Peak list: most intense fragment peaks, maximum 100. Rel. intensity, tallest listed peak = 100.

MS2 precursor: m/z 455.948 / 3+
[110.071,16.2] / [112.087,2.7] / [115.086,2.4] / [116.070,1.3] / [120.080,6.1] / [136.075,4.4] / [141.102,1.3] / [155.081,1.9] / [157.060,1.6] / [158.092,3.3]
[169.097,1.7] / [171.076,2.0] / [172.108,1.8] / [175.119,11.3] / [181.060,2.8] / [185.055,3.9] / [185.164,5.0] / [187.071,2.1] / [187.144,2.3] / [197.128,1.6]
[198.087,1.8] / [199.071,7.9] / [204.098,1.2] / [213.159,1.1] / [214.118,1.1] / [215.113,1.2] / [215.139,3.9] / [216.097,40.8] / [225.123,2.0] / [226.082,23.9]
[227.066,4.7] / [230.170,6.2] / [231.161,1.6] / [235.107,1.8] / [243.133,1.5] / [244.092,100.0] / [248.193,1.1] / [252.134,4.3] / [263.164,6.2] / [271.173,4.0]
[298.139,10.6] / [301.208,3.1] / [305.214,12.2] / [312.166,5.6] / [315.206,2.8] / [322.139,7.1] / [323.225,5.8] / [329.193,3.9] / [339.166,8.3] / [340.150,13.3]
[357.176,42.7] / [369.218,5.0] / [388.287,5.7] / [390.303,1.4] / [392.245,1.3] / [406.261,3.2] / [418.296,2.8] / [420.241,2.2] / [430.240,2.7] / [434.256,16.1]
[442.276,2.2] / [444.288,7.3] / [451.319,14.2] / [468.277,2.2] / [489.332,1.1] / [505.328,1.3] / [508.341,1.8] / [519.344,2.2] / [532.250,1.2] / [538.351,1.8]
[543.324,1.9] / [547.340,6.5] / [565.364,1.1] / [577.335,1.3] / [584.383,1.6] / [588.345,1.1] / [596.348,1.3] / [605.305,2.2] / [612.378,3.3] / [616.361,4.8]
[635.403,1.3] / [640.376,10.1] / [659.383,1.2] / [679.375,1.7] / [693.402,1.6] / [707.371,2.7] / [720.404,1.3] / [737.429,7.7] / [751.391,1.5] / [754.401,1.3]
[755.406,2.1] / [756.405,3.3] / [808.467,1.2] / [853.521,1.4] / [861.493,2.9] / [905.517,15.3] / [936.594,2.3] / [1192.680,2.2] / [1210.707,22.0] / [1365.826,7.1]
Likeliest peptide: [TMTpro]-RPAPPLTPGR, very high
PTMs: a TMTpro tag on the N-terminus; Calculated monoisotopic mass: 1364.8213 Da; Share of listed intensity explained: 19%; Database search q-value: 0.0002; From protein: DNA-directed RNA polymerase III subunit RPC4 (Polr3d, Q91WD1); Protein positions: 30-39; Species: Mus musculus; Neutral mass: 1364.822 Da
Ions assigned: 112.087 is Imm-R-NH3; 158.092 is y1-NH3; 175.119 is y1; 215.113 is y2-NH3; 231.161 is b1++; 263.164 is y5-H2O++; 271.173 is b2-NH3++; 305.214 is intact tag; 312.166 is y3-NH3; 315.206 is b3++; 329.193 is y3; 369.218 is y7++; 430.240 is y4; 543.324 is y5; 612.378 is b3-NH3; 640.376 is y6; 720.404 is y7-NH3; 737.429 is y7; 808.467 is y8; 905.517 is y9; 936.594 is b6; 1365.826 is precursor

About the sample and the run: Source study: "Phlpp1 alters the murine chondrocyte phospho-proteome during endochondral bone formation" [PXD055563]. Sample organism: Mus musculus. Protein digestion was performed with trypsin. The instrument was Orbitrap Fusion Lumos.